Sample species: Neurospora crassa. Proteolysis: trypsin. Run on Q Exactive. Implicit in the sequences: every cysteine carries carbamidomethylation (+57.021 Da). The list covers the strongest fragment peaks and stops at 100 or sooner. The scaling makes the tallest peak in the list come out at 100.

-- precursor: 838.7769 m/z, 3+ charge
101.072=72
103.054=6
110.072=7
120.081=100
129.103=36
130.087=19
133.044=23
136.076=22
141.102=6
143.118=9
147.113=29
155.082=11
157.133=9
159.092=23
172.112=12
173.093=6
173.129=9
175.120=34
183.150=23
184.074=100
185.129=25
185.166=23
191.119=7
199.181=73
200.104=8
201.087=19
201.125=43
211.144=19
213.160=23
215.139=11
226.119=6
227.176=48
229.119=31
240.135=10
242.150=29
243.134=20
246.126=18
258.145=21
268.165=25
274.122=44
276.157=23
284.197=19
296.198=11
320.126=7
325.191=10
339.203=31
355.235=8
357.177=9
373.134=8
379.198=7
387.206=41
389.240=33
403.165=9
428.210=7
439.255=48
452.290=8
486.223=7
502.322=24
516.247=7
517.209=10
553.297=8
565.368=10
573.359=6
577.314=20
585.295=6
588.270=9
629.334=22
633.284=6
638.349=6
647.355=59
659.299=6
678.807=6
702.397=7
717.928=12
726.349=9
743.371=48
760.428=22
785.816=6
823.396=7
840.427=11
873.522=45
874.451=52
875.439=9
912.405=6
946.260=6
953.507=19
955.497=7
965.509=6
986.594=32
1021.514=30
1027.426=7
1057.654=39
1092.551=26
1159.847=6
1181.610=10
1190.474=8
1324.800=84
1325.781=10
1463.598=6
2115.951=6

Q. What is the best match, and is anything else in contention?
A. {"LLCLENPLLDIQAFGDEALLEK": "firm, 99%"}

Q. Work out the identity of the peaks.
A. 120.081 = imm. F; 199.181 = a2; 101.072 = imm. Q; 874.451 = y8; 743.371 = b6; 227.176 = b2; 439.255 = PLLD internal; 387.206 = b3; 129.103 = y1-H2O; 389.240 = y3; 1021.514 = y9; 147.113 = y1; 1092.551 = y10; 502.322 = y4; 133.044 = imm. C(cam); 276.157 = y2; 629.334 = b5; 258.145 = y2-H2O; 953.507 = b8; 130.087 = y1-NH3; 840.427 = b7; 1181.610 = b10; 517.209 = CLEN internal; 357.177 = LEN internal; 403.165 = CLE internal; 726.349 = b6-NH3; 373.134 = GDEA internal; 428.210 = DIQA internal; 702.397 = y6; 823.396 = b7-NH3; 320.126 = FGD internal; 516.247 = LCLE internal; 573.359 = y5

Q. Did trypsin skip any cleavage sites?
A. No.

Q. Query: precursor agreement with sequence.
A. m/z (calc) = 838.7769; error = +0.1 ppm.

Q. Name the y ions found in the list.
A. y1, y2, y3, y4, y5, y6, y8, y9 and y10.

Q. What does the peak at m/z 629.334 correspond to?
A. That's b5 at m/z 629.334, in other words the first 5 residues (LLCLE), charge 1+.